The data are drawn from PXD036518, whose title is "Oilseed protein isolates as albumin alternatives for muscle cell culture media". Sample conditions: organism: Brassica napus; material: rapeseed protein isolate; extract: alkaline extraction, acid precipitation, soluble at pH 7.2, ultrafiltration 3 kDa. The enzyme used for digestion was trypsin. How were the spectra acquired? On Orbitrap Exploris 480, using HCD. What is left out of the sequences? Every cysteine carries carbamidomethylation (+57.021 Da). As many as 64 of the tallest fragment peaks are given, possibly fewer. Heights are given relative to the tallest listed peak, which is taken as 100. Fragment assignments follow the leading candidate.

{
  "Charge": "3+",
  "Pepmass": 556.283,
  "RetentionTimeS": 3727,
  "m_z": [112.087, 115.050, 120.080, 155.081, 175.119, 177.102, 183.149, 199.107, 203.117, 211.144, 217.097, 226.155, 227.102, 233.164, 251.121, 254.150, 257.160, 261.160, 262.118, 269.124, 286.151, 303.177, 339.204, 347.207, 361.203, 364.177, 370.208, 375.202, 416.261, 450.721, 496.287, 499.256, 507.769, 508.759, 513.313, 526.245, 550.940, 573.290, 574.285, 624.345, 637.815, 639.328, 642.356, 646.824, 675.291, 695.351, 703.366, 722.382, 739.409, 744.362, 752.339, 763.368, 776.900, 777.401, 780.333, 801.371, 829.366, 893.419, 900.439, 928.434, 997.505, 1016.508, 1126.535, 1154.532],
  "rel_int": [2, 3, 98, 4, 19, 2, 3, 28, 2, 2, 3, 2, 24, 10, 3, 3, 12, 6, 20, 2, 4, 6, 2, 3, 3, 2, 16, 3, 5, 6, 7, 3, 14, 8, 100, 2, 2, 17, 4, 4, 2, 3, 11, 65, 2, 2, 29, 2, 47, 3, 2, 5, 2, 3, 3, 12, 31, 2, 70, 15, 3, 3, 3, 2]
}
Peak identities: no assignments
Top candidate: no confident match
Observed mass: 1665.827 Da